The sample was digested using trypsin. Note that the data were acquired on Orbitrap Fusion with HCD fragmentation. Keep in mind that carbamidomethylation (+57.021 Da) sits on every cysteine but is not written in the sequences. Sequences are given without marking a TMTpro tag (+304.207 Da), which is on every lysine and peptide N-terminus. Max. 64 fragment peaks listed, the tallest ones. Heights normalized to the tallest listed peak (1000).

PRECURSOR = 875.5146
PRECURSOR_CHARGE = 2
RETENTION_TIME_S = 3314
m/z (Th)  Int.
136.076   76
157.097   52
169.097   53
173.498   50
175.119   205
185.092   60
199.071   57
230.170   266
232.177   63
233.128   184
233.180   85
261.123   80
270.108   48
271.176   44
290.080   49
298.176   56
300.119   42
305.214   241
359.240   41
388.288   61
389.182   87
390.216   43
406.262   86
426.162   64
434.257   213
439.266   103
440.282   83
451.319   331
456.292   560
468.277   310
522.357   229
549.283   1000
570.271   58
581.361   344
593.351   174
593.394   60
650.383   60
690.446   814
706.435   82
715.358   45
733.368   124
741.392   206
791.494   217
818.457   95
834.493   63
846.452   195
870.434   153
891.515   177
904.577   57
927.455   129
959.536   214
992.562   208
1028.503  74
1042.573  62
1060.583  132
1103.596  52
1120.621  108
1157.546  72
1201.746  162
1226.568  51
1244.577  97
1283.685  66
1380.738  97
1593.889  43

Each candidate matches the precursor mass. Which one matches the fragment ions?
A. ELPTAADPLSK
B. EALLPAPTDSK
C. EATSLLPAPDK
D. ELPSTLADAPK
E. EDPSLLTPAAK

Answer E: EDPSLLTPAAK. For the b and y ions, the match counts are 2 for A, 2 for B, 2 for C, 2 for D and 13 for E.

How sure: 99%
Assignments: 157.10 internal-PS-CO | 169.10 internal-PA | 185.09 internal-PS | 298.18 internal-PSL | 300.12 internal-DPS | 305.21 whole tag | 406.26 a1 | 434.26 b1 | 451.32 y1 | 522.36 y2 | 549.28 b2 | 593.39 y3 | 650.38 y10-NH3++ | 690.45 y4 | 715.36 b4-H2O | 733.37 b4 | 791.49 y5 | 818.46 a5 | 846.45 b5 | 904.58 y6 | 959.54 b6 | 1042.57 b7-H2O | 1060.58 b7 | 1201.75 y9